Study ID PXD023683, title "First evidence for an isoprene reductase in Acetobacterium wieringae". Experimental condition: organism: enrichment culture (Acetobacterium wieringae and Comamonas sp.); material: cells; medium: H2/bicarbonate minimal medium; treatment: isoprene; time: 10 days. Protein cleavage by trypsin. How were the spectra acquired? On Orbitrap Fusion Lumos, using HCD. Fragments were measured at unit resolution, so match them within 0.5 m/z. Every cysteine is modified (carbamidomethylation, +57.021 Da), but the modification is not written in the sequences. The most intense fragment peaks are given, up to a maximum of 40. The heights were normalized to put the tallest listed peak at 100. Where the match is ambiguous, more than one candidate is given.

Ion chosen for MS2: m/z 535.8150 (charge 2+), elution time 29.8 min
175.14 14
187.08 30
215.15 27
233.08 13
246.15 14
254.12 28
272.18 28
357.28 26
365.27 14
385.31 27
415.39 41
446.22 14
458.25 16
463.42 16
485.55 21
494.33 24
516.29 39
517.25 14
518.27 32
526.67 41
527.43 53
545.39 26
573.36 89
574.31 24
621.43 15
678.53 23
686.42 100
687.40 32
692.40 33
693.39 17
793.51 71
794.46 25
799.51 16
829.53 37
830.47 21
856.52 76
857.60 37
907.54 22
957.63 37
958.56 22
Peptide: ITGILGPSGAGK, 99%
PTMs: none
Molecular formula: C47H83N13O15
Theoretical neutral mass: 1069.6132 Da
Explained intensity: 55%
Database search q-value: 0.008
Residues the ladder does not order: P7-K12
Peak labels: a2 or y2-NH3 = 187.08; b2 = 215.15; b3-H2O = 254.12; b3 = 272.18; a4 = 357.28; b4 = 385.31; y6 = 516.29; y6 iso1 = 517.25; p-H2O²⁺ = 526.67; y7 = 573.36; y7 iso1 = 574.31; y8 = 686.42; y8 iso1 = 687.40; y9 = 799.51; y10 = 856.52; y10 iso1 = 857.60; y11 = 957.63; y11 iso1 = 958.56